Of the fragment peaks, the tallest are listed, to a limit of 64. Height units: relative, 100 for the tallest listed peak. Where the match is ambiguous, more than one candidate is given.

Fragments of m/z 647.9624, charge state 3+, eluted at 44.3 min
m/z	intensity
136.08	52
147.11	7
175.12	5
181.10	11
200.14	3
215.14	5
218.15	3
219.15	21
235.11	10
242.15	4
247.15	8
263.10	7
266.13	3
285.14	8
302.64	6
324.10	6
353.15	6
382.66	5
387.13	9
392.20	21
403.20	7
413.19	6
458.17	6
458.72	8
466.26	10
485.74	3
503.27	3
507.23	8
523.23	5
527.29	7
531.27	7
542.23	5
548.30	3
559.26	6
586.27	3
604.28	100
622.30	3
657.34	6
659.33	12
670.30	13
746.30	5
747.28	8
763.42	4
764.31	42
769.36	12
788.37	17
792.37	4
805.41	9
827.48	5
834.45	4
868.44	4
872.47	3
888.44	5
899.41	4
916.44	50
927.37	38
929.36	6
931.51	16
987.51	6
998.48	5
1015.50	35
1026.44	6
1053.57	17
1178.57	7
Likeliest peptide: FVFHQEQVYC(cam)PDC(pam)AK (high, 90%)
Chemical formula: C87H124N22O25S2; Explained intensity: 73%; Bonds covered: 12 of 14; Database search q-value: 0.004; Observed mass: 1940.865 Da; Order not fixed by the main ion series: F1-V2, F3-H4
Peak labels:
136.08	52	immonium Y
147.11	7	y1
175.12	5	n/a
181.10	11	n/a
200.14	3	y2-H2O
215.14	5	n/a
218.15	3	y2
219.15	21	a2
235.11	10	n/a
242.15	4	n/a
247.15	8	b2
263.10	7	n/a
266.13	3	internal-HQ
285.14	8	internal-FH
302.64	6	y5++
324.10	6	internal-YC(cam)
353.15	6	n/a
382.66	5	y6++
387.13	9	internal-PDC(pam)
392.20	21	y3
403.20	7	n/a
413.19	6	internal-FHQ
458.17	6	internal-PDC(pam)A
458.72	8	b7++
466.26	10	n/a
485.74	3	n/a
503.27	3	n/a
507.23	8	y4
523.23	5	internal-HQEQ
527.29	7	n/a
531.27	7	b4
542.23	5	n/a
548.30	3	n/a
559.26	6	n/a
586.27	3	y5-H2O
604.28	100	y5
622.30	3	n/a
657.34	6	n/a
659.33	12	b5
670.30	13	n/a
746.30	5	y6-H2O
747.28	8	y6-NH3
763.42	4	n/a
764.31	42	y6
769.36	12	n/a
788.37	17	b6
792.37	4	n/a
805.41	9	n/a
827.48	5	n/a
834.45	4	n/a
868.44	4	n/a
872.47	3	n/a
888.44	5	a7
899.41	4	b7-NH3
916.44	50	b7
927.37	38	y7
929.36	6	n/a
931.51	16	n/a
987.51	6	a8
998.48	5	b8-NH3
1015.50	35	b8
1026.44	6	y8
1053.57	17	n/a
1178.57	7	b9

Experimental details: The sample was sourced from Homo sapiens. The study asks how tyrosine phosphorylation of RIPK1 regulates TNF-induced cell death and inflammation. For the proteomics part, Flag-tagged human RIPK1 was overexpressed in HEK293T cells and immunoprecipitated to identify associated proteins, including candidate kinases, by LC-MS/MS of excised gel bands. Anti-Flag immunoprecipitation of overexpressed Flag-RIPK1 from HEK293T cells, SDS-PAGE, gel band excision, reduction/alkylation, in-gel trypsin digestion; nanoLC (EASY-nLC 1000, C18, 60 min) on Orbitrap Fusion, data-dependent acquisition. Experimental condition: strain: HEK293T; material: cells; genotype: overexpression of Flag-tagged human RIPK1; treatment: anti-Flag pull-down of Flag-RIPK1; extract: anti-Flag immunoprecipitate, in-gel tryptic digest. Digestion protease: trypsin. Acquisition: HCD on Orbitrap Fusion.